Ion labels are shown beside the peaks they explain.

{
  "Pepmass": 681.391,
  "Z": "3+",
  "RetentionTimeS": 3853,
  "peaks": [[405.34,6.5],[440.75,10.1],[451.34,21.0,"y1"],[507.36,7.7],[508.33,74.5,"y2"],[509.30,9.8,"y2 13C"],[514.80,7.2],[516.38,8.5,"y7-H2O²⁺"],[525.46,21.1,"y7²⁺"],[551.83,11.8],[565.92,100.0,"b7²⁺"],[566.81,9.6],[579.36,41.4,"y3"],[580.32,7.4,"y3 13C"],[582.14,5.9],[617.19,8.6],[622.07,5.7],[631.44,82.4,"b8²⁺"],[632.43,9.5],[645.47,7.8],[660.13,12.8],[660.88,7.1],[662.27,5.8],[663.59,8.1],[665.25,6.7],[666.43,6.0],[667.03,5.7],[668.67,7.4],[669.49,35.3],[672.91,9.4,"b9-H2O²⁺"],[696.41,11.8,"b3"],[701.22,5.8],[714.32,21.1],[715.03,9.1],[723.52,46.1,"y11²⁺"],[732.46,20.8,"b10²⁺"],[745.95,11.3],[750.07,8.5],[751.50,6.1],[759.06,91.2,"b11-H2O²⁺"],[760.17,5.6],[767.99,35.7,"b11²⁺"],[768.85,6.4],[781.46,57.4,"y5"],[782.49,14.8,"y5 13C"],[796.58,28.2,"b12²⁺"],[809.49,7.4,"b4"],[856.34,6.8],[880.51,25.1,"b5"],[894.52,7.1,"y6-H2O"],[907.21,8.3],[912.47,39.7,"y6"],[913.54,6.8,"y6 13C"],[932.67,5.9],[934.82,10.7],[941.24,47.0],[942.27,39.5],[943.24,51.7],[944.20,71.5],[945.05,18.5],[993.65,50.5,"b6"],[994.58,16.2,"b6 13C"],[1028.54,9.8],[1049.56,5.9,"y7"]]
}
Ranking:
  [+304.2071]-EYVIALHMTTAGK[+304.2071] | 99%
PTMs: a TMTpro tag on the N-terminus and a TMTpro tag on K13 | Formula: C80[13C]14H154N18[15N]4O25S | Theoretical neutral mass: 2041.1527 Da | Explained intensity: 61% | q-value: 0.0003 | Protein: Recoverin (RCVRN, P35243) | Protein positions: 85-97 | Taxon: Homo sapiens | Residues whose order the peaks leave open: E1-Y2

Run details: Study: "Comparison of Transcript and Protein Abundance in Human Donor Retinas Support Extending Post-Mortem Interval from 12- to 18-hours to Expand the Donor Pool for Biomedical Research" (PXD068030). Origin (species): Homo sapiens. The sample: material: retina (macular punch inferior to fovea); mixed in multiplex: post-mortem interval 12 h and 18 h, 7 donors; fraction: high pH fraction 32% acetonitrile. The protease used was trypsin. Run on Orbitrap Eclipse, fragmented with CID. Low-resolution MS/MS; allow 0.5 m/z on fragment masses.